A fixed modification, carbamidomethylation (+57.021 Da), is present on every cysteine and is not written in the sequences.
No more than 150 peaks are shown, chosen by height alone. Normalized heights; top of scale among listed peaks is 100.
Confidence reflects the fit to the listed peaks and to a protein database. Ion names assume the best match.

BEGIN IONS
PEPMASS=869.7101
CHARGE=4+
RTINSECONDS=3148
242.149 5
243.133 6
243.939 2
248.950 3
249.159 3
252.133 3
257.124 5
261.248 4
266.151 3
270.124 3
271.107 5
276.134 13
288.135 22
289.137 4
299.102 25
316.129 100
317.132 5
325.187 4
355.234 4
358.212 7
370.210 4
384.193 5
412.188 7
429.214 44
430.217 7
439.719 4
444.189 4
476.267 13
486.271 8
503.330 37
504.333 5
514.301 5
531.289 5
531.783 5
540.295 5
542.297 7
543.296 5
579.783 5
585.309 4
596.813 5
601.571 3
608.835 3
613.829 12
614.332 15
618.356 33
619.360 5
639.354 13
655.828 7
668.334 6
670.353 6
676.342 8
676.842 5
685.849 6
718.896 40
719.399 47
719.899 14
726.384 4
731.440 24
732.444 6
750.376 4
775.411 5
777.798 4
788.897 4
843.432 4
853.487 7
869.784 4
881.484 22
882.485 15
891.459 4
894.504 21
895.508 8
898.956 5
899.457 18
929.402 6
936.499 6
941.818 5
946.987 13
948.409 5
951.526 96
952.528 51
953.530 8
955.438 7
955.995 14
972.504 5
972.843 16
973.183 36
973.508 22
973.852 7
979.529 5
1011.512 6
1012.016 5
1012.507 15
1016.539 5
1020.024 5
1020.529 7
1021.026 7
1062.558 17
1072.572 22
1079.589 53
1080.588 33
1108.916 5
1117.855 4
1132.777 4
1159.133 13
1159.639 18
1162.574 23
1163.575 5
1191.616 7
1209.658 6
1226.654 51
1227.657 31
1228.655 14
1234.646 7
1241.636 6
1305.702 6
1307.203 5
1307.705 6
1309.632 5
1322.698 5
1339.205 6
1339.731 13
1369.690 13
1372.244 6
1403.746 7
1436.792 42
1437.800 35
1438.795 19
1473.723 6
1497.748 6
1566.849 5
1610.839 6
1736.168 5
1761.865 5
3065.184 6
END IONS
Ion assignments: [(503.330, "y4"), (618.356, "y5 +D"), (731.440, "y6 +I"), (894.504, "y7 +Y"), (951.526, "y8 +G"), (476.267, "y8^2"), (1079.589, "y9 +Q"), (540.295, "y9^2"), (1226.654, "y10 +F"), (613.829, "y10^2"), (1339.731, "y11 +I"), (1436.792, "y12 +P"), (718.896, "y12^2"), (1159.133, "y20^2"), (1339.205, "y23^2 +M[+15.9949]NV"), (1403.746, "y24^2 +Q[+0.9840]"), (1016.539, "y26^3 +LQ"), (316.129, "b2 +WE"), (429.214, "b3 +L"), (542.297, "b4 +L"), (670.353, "b5 +Q"), (1473.723, "b12"), (899.457, "b15^2 +PIN"), (955.995, "b16^2 +L"), (1062.558, "y9-NH3"), (531.289, "y9-H2O^2"), (531.783, "y9-NH3^2"), (1322.698, "y11-NH3"), (1307.203, "y23-CH4SO^2"), (929.402, "b7-NH3"), (946.987, "b16-H2O^2"), (1011.512, "b17-H2O^2"), (288.135, "a2"), (514.301, "a4"), (242.149, "internal LQ"), (243.133, "internal EL"), (276.134, "internal FQ"), (325.187, "internal PIN"), (355.234, "internal LLQ"), (358.212, "internal PIF"), (486.271, "internal PIFQ"), (543.296, "internal PIFQG"), (289.137, "a2 iso1"), (317.132, "b2 iso1"), (430.217, "b3 iso1"), (504.333, "y4 iso1"), (614.332, "y10^2 iso1"), (619.360, "y5 iso1"), (719.399, "y12^2 iso1"), (719.899, "y12^2 iso2"), (732.444, "y6 iso1"), (895.508, "y7 iso1"), (952.528, "y8 iso1"), (953.530, "y8 iso2"), (1012.016, "b17-H2O^2 iso1"), (1080.588, "y9 iso1"), (1159.639, "y20^2 iso1"), (1227.657, "y10 iso1"), (1228.655, "y10 iso2"), (1307.705, "y23-CH4SO^2 iso1"), (1437.800, "y12 iso1"), (1438.795, "y12 iso2")]
First choice: WELLQQ[+0.9840]M[+15.9949]NVGTRPINLEPIFQGYIDSLKR
Est. probability: 0.70
Runners-up: WELLQQM[+15.9949]NVGTRPINLEPIFQGYIDSLKR at M+1 - 0.25
Protein: Keratin, type II cytoskeletal 2 epidermal (KRT2, P35908)
Protein positions: 210-238
Species: Homo sapiens

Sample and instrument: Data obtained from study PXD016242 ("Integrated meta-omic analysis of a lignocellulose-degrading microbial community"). Conditions of this sample: organism: SEM1b microbial consortium (Ruminiclostridium thermocellum, Coprothermobacter proteolyticus, Methanothermobacter thermautotrophicus and others); material: cells from culture; medium: spruce cellulose medium; time: 13 h. The enzyme used for digestion was trypsin. Spectra were recorded on Q Exactive using HCD fragmentation.